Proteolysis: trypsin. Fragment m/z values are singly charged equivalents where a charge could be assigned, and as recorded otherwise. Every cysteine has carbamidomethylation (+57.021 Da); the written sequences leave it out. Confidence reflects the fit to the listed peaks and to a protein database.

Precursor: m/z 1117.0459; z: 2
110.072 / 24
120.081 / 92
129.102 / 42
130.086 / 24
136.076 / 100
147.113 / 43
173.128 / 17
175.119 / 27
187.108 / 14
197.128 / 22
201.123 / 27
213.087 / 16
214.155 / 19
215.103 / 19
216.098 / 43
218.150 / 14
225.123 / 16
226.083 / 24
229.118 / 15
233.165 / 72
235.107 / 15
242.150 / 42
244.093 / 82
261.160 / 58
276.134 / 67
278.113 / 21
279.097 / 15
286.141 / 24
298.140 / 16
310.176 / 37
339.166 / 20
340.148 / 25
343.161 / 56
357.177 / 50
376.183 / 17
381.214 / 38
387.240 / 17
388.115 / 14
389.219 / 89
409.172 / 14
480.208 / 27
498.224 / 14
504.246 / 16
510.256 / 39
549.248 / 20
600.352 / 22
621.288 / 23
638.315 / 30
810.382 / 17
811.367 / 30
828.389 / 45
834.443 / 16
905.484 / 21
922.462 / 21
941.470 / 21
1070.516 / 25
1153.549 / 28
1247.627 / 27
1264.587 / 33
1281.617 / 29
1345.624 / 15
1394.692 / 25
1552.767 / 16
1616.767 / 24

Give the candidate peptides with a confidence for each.
LFQLDSAIQM(ox)ELW(kyn)QEAYK [0.90]

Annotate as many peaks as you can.
120.081 = Imm-F; 129.102 = y1-H2O; 130.086 = y1-NH3; 136.076 = Imm-Y; 147.113 = y1; 201.123 = internal LD-CO; 214.155 = internal QL-CO; 229.118 = internal LD; 233.165 = a2; 235.107 = internal AY; 242.150 = internal QL; 261.160 = b2; 276.134 = internal FQ; 310.176 = y2; 357.177 = internal QLD; 381.214 = y3; 389.219 = b3; 504.246 = internal FQLD; 510.256 = y4; 621.288 = y5-NH3; 638.315 = y5; 810.382 = y6-H2O; 811.367 = y6-NH3; 828.389 = y6; 941.470 = y7; 1070.516 = y8; 1153.549 = y9-CH4SO; 1281.617 = y10-CH4SO; 1394.692 = y11-CH4SO; 1552.767 = y13-CH4SO; 1616.767 = y13

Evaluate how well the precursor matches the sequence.
Using the theoretical m/z of 1117.0459, one obtains an error of 0.0 ppm.

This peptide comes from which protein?
Eukaryotic translation initiation factor 3 subunit A (LOC118274470, A0A9R0DT39, Spodoptera frugiperda), residues 236 to 253; it is shared, with other genes numbering 2.

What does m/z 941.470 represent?
m/z 941.470 represents y7, namely the last 7 residues (LWQEAYK), charge 1+.

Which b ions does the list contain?
b2 and b3.